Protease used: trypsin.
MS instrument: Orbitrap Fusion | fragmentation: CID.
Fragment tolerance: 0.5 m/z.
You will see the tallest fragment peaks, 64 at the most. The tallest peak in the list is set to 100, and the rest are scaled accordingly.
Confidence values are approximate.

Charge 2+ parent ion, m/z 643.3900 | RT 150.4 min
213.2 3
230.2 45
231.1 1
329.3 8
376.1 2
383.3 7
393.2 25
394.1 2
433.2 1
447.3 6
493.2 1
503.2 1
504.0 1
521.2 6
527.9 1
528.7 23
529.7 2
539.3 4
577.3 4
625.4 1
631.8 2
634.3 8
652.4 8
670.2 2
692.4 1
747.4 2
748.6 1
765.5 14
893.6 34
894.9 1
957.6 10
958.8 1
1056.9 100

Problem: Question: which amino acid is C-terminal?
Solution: Residue: asparagine (N).

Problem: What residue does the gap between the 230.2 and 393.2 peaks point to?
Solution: Gap 163.0: tyrosine (Y), residue mass 163.1.

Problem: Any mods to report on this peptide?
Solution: Yes, list a TMT 6/10/11-plex tag on the N-terminus.

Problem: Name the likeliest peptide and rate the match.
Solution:
* [TMT6plex]-VPLLLQYPN (confidence 99%)

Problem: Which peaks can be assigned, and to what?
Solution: 230.2 -> y2, 393.2 -> y3, 521.2 -> y4, 634.3 -> y5, 957.6 -> y8, 329.3 -> b1, 539.3 -> b3, 652.4 -> b4, 765.5 -> b5, 893.6 -> b6, 1056.9 -> b7, 213.2 -> y2-NH3, 394.1 -> y3 M+1

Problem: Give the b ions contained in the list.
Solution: b1, b3, b4, b5, b6 and b7.

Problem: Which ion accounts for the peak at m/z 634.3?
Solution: The ion y5 accounts for m/z 634.3: the last 5 residues (LQYPN), charge 1+.